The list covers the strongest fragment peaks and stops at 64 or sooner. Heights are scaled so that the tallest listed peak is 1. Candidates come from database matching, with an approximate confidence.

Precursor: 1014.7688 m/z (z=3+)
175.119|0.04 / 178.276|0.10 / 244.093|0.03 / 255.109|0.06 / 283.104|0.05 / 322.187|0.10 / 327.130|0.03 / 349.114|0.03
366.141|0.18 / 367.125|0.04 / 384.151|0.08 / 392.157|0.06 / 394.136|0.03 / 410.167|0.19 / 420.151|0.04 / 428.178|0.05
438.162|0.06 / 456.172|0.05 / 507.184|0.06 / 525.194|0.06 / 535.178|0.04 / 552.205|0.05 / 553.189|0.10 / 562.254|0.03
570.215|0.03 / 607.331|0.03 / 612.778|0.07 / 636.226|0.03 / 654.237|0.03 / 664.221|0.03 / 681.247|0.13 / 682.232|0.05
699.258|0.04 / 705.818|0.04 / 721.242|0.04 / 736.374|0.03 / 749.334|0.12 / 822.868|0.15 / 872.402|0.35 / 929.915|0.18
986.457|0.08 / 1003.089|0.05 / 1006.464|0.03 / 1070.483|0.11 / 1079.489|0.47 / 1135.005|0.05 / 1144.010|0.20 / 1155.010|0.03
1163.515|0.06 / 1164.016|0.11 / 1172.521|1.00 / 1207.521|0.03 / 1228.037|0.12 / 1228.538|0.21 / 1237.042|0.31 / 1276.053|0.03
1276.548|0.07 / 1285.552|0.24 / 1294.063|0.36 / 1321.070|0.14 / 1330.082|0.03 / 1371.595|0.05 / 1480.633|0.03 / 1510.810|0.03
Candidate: EGNTAN[Ammonia-loss]EGEEGLDVFSWTEEEEREFR - 25%
Precursor neutral mass: 3041.285 Da
Identified fragments:
175.119 → y1
283.104 → b3-H2O
322.187 → y2
384.151 → b4-H2O
456.172 → b5-NH3
552.205 → b6-H2O
553.189 → b6-NH3
562.254 → y8 2+
570.215 → b6
607.331 → y4
612.778 → y9 2+
681.247 → b7-H2O
682.232 → b7-NH3
699.258 → b7
705.818 → y10 2+
736.374 → y5
749.334 → y11 2+
822.868 → y12 2+
872.402 → y13 2+
929.915 → y14 2+
986.457 → y15 2+
1006.464 → y16-NH3 2+
1070.483 → y17-H2O 2+
1079.489 → y17 2+
1135.005 → y18-H2O 2+
1144.010 → y18 2+
1163.515 → y19-H2O 2+
1164.016 → y19-NH3 2+
1172.521 → y19 2+
1207.521 → y9-NH3
1228.037 → y20-H2O 2+
1228.538 → y20-NH3 2+
1237.042 → y20 2+
1276.548 → y21-H2O 2+
1285.552 → y21 2+
1321.070 → y22 2+
1371.595 → y23 2+
1480.633 → y11-NH3

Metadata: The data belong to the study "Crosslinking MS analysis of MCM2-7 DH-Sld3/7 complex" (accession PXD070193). Source organism: Saccharomyces cerevisiae. Recorded for this sample: run type: fraction series; material: purified MCM2-7 double hexamer-Sld3/Sld7 protein complex; treatment: BS3 crosslinking; dose: 5 mM BS3; extract: tryptic peptides, size exclusion enriched crosslinked peptides; fraction: SEC fraction 8. The enzyme used for digestion was trypsin. These spectra were measured on Orbitrap Fusion Lumos.